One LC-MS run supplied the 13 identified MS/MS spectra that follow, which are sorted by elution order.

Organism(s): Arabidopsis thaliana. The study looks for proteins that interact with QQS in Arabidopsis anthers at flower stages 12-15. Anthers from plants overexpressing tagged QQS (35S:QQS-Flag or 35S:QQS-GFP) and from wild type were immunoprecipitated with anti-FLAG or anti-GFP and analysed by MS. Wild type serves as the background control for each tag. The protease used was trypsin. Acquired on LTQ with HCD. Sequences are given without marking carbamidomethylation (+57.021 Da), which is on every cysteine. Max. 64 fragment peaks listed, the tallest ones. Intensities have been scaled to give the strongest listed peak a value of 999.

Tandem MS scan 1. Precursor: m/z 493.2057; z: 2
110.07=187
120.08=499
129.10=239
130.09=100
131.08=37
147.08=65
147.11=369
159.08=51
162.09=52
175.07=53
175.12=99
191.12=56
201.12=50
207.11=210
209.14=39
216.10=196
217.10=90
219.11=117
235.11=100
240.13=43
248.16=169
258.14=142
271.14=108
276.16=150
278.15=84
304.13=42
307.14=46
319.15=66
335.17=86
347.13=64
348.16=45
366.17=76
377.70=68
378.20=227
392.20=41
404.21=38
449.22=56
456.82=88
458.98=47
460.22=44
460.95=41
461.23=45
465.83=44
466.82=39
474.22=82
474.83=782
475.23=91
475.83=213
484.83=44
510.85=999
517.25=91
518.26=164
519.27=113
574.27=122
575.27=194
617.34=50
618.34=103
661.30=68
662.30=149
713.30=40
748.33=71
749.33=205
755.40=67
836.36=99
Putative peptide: TGNNCYEK
Match confidence: 90%
Other candidates: none found
Mods: only the fixed ones
Formula: C39H60N12O16S
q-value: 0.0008
Residues whose order the peaks leave open: T1-G2, N4-Y6
Assignments: {"y1-H2O": 129.10, "y1-NH3": 130.09, "a2": 131.08, "y1": 147.11, "b2": 159.08, "y2-H2O": 258.14, "y2": 276.16, "y5": 713.30}
Another precursor seems to contribute: FSSSGGGGGGGR, 2+, precursor 491.72. Ions: y1 175.12, b2 235.11, y6 460.22, y7 517.25, y8 574.27, y9 661.30, y10 748.33

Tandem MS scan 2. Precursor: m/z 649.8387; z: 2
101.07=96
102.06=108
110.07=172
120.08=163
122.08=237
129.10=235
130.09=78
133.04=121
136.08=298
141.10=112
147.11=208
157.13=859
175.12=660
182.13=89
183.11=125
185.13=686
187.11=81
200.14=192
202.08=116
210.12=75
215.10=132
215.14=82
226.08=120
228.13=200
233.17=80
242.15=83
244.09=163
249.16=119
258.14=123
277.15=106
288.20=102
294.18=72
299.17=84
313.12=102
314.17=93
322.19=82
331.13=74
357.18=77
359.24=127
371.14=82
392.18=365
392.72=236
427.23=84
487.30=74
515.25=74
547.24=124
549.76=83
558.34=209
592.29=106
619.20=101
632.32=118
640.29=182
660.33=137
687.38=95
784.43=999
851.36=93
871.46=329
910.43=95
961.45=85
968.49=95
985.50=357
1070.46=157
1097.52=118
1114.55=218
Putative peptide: ALENSPEAQAIR
Match confidence: 99%
Other candidates: none found
Mods: none
Formula: C54H91N17O20
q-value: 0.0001
Source protein: DNA mismatch repair protein (T12C14_150, Q9LZP5)
Residues whose order the peaks leave open: A1-L2
Assignments: {"imm. Q": 101.07, "imm. E": 102.06, "a2": 157.13, "y1": 175.12, "b2": 185.13, "int(NS)": 202.08, "int(EN-H2O)": 226.08, "int(EN)": 244.09, "y2": 288.20, "b3": 314.17, "int(LEN)": 357.18, "y3": 359.24, "y7^2": 392.72, "y8-H2O^2": 427.23, "y4": 487.30, "b5": 515.25, "y5": 558.34, "y6": 687.38, "y7": 784.43, "y8": 871.46, "y9": 985.50, "y10-NH3": 1097.52, "y10": 1114.55}

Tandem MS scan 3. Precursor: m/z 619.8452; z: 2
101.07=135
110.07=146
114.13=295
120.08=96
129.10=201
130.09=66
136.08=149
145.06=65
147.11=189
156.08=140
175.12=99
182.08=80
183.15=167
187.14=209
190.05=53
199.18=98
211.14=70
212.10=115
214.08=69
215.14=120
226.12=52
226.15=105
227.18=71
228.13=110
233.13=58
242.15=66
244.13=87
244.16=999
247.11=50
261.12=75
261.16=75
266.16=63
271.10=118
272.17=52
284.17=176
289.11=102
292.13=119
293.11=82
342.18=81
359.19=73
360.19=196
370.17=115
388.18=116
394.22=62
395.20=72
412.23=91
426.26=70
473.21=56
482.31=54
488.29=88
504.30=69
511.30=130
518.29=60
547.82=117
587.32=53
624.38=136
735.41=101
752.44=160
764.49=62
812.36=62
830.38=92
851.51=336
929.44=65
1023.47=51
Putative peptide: GSSGVVQLVQHK
Match confidence: 99%
Other candidates: none found
Mods: none
Formula: C53H91N17O17
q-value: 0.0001
Residues whose order the peaks leave open: G1-S2
Assignments: {"imm. Q": 101.07, "imm. H": 110.07, "y1-H2O": 129.10, "y1-NH3": 130.09, "b2": 145.06, "y1": 147.11, "b3-H2O": 214.08, "int(SGV-H2O)": 226.12, "int(SGV)": 244.13, "y2-H2O": 266.16, "b4-H2O": 271.10, "y2": 284.17, "b4": 289.11, "a5": 360.19, "b5-H2O": 370.17, "b5": 388.18, "y3-H2O": 394.22, "y3-NH3": 395.20, "y3": 412.23, "y7^2": 426.26, "y9^2": 504.30, "y4": 511.30, "y10^2": 547.82, "y5": 624.38, "y6-NH3": 735.41, "y6": 752.44, "y7": 851.51}

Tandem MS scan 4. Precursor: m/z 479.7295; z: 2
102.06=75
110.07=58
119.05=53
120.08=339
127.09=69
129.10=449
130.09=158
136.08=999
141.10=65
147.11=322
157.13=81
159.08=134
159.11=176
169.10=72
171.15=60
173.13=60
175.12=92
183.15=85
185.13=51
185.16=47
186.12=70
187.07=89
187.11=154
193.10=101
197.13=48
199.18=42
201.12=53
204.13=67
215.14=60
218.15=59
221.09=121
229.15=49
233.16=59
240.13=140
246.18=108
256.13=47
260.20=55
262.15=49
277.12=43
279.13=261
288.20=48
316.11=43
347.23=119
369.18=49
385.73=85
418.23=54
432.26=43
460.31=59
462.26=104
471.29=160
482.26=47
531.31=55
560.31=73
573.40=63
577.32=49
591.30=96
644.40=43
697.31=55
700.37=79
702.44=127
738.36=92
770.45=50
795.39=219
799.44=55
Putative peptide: YGFESEVK
Match confidence: 99%
Other candidates: none found
Mods: none
Formula: C44H63N9O15
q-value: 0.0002
Residues whose order the peaks leave open: S5-E6
Assignments: {"imm. E": 102.06, "imm. F": 120.08, "y1-H2O": 129.10, "y1-NH3": 130.09, "imm. Y": 136.08, "y1": 147.11, "a2": 193.10, "b2": 221.09, "y2-NH3": 229.15, "y2": 246.18, "y4": 462.26, "y5": 591.30, "y6": 738.36, "y7": 795.39}

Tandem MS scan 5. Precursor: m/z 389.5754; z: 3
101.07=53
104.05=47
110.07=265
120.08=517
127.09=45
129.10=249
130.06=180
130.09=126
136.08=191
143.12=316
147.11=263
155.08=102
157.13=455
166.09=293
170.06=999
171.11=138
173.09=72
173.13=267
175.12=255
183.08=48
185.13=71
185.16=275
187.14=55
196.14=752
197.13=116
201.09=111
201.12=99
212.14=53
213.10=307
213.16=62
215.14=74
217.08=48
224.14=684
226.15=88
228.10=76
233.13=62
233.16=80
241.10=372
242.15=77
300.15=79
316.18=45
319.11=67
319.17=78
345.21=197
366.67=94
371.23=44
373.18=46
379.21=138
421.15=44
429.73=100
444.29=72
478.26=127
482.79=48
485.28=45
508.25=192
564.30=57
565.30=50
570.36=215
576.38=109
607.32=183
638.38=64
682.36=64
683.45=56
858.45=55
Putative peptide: AIEAVLPKPTK
Match confidence: 85%
Other candidates: none found
Mods: none
Formula: C54H95N13O15
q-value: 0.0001
Source protein: Chaperone protein dnaJ 2 (ATJ2, P42825)
Residues whose order the peaks leave open: A1-I2, E3-L6, P7-K8, P9-T10
Assignments: {"y1-H2O": 129.10, "y1-NH3": 130.09, "y1": 147.11, "a2": 157.13, "b2": 185.13, "y3": 345.21, "y9-H2O^2": 482.79, "y5": 570.36}

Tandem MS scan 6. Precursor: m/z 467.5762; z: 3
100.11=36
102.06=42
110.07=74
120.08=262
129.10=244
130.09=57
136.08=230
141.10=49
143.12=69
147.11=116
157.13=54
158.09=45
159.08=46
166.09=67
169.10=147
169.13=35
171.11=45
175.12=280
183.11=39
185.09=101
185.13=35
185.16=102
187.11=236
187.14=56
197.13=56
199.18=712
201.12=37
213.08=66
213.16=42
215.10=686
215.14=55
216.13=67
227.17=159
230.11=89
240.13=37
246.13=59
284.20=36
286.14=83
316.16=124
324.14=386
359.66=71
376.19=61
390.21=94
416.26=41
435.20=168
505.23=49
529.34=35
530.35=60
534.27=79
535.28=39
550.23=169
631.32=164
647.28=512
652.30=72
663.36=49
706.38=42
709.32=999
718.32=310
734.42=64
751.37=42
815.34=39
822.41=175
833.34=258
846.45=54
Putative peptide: DPTQISKPPFDR
Match confidence: 90%
Other candidates: none found
Mods: none
Formula: C62H97N17O20
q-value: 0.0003
Residues whose order the peaks leave open: D1-P2, T3-I5, S6-K7, P9-D11
Assignments: {"imm. F": 120.08, "y1-NH3": 158.09, "y1": 175.12, "a2": 185.09, "b2": 213.08, "a3": 286.14, "y5^2": 316.16, "y4": 534.27, "y5": 631.32, "y7": 846.45}

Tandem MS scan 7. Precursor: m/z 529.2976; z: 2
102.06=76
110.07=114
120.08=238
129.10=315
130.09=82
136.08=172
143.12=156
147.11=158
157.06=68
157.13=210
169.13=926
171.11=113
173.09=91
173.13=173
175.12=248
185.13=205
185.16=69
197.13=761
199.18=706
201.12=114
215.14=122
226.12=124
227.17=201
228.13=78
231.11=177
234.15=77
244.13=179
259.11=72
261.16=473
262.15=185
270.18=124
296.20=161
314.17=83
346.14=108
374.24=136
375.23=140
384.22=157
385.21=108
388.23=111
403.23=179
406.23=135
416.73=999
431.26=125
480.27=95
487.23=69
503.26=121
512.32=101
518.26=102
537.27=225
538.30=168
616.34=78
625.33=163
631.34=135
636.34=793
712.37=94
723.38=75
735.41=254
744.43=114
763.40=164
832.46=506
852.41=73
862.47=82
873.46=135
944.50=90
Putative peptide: LAELLDVER
Match confidence: 90%
Other candidates: none found
Mods: none
Formula: C46H80N12O16
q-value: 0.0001
Residues whose order the peaks leave open: V7-E8
Assignments: {"imm. E": 102.06, "a2": 157.13, "y1": 175.12, "b2": 185.13, "b3": 314.17, "y3": 403.23, "y4": 518.26, "y5": 631.34, "y6": 744.43, "y7": 873.46, "y8": 944.50}

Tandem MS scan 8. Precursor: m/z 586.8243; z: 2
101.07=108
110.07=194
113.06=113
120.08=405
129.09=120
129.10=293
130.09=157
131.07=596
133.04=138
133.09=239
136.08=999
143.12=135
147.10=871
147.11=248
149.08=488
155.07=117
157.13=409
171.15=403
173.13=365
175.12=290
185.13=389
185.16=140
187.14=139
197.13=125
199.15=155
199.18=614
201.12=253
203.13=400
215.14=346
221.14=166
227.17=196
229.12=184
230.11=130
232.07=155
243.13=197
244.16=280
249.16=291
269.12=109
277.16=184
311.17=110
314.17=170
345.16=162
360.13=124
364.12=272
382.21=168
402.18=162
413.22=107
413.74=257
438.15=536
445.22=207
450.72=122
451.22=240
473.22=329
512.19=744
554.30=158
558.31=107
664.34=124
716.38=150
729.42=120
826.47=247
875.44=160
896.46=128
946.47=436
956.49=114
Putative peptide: LITENWIQR
Match confidence: 90%
Other candidates: none found
Mods: none
Formula: C53H85N15O15
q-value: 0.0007
Residues whose order the peaks leave open: T3-E4, N5-Q8
Assignments: {"imm. Q": 101.07, "y1": 175.12, "a2": 199.18, "b2": 227.17, "y5": 716.38, "y7": 946.47}

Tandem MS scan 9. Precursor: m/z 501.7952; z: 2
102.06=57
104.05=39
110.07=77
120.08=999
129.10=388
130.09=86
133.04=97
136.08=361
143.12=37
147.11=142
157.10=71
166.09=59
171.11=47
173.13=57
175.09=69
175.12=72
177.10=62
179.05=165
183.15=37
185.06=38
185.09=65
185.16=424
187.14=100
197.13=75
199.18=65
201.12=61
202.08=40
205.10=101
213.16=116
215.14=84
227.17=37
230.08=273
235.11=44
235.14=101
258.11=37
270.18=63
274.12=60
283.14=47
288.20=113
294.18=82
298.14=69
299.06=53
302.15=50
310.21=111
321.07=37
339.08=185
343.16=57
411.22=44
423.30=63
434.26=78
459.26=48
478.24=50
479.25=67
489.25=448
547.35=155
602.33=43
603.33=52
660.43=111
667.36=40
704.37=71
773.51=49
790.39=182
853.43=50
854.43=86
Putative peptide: DNLLISSIK
Match confidence: 90%
Other candidates: none found
Mods: none
Formula: C44H79N11O15
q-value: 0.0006
Residues whose order the peaks leave open: D1-N2, S6-I8
Assignments: {"y1-H2O": 129.10, "y1-NH3": 130.09, "y1": 147.11, "a2": 202.08, "b2": 230.08, "b3": 343.16, "y4": 434.26, "y5": 547.35, "y6": 660.43, "y7": 773.51}

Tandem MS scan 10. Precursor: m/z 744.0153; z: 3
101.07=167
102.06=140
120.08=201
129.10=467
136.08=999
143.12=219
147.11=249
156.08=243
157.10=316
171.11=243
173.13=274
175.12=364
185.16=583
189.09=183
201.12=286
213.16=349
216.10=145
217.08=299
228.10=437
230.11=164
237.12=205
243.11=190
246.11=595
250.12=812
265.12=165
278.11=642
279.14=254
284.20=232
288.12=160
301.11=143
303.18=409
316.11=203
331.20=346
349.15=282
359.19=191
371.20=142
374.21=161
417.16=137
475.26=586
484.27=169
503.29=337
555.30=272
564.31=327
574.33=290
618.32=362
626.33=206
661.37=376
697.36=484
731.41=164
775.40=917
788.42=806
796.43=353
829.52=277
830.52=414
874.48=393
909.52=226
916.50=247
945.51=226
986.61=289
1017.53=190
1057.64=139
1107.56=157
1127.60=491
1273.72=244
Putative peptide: NYANDLSEYNTAVNSVTAQR
Match confidence: 99%
Other candidates: none found
Mods: none
Formula: C93H144N28O36
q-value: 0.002
Residues whose order the peaks leave open: N1-Y2, N4-T11
Assignments: {"imm. Q": 101.07, "imm. E": 102.06, "imm. Y": 136.08, "y1": 175.12, "a2": 250.12, "b2": 278.11, "int(AND)": 301.11, "y2": 303.18, "b3": 349.15, "int(SVTA)": 359.19, "y3": 374.21, "y4": 475.26, "y5": 574.33, "y6": 661.37, "y7": 775.40, "y8": 874.48, "y9": 945.51}

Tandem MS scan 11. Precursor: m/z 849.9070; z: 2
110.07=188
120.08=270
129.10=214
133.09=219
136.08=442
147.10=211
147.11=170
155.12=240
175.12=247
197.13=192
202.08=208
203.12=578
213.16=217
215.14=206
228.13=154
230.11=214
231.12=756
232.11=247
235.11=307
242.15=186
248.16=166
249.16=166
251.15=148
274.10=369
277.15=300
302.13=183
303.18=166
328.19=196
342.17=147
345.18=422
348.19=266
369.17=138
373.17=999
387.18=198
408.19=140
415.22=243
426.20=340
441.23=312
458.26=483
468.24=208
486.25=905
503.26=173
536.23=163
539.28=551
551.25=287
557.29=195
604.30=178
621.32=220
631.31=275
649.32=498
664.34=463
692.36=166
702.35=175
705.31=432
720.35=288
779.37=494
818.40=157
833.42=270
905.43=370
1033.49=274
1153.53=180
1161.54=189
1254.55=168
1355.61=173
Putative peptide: VMLTTSSEWGEMVTK
Match confidence: 99%
Other candidates: none found
Mods: none
Formula: C73H119N17O25S2
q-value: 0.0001
Residues whose order the peaks leave open: V1-M2, E8-W9, G10-V13
Assignments: {"y1-H2O": 129.10, "y1": 147.11, "a2": 203.12, "b2": 231.12, "y2": 248.16, "y6": 664.34, "a7": 692.36, "b7-H2O": 702.35, "b7": 720.35, "y10": 1153.53, "y11": 1254.55, "y12": 1355.61}

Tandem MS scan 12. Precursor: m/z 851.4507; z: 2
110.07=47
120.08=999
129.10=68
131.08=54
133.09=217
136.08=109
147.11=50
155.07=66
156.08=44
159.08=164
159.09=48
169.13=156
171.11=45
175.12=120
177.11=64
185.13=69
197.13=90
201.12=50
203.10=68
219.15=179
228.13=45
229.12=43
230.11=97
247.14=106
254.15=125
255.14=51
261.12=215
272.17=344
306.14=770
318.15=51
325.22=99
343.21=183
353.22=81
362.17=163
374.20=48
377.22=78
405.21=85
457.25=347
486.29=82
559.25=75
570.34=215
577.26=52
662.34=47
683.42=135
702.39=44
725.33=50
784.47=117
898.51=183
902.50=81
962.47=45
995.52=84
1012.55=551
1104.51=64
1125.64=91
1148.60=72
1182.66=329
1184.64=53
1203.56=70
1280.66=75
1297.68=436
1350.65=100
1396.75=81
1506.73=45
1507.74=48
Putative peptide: SAFVDGINNTLINAPR
Match confidence: 99%
Other candidates: none found
Mods: none
Formula: C74H120N22O24
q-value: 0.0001
Residues whose order the peaks leave open: S1-A2
Assignments: {"imm. F": 120.08, "a2": 131.08, "b2": 159.08, "int(GI)": 171.11, "y1": 175.12, "int(FV-CO)": 219.15, "int(IN)": 228.13, "int(FV)": 247.14, "y2-NH3": 255.14, "y2": 272.17, "b3": 306.14, "y3": 343.21, "int(FVD)": 362.17, "a4": 377.22, "b4": 405.21, "y4": 457.25, "b6-H2O": 559.25, "y5": 570.34, "b6": 577.26, "y6": 683.42, "y7": 784.47, "y8": 898.51, "y9-NH3": 995.52, "y9": 1012.55, "y10": 1125.64, "y11": 1182.66, "y12-NH3": 1280.66, "y12": 1297.68, "y13": 1396.75}

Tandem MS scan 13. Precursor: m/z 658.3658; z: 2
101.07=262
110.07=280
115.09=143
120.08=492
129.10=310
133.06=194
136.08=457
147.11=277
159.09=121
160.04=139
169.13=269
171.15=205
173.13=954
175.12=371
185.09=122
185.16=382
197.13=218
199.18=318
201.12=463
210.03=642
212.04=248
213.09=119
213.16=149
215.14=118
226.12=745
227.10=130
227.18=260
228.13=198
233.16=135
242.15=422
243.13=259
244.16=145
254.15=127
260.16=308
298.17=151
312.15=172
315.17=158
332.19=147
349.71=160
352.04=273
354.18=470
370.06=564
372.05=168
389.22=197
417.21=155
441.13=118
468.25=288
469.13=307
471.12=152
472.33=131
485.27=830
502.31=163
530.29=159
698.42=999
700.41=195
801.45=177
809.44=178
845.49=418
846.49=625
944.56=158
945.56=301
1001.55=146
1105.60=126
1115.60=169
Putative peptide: SINSLENLLNAK
Match confidence: 90%
Other candidates: none found
Mods: none
Formula: C56H98N16O20
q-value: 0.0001
Residues whose order the peaks leave open: S1-I2, S4-L5, E6-L9, N10-A11
Assignments: {"y1-H2O": 129.10, "y1": 147.11, "a2": 173.13, "b2": 201.12, "b3": 315.17, "y3": 332.19, "y7": 801.45, "y9": 1001.55, "y10": 1115.60}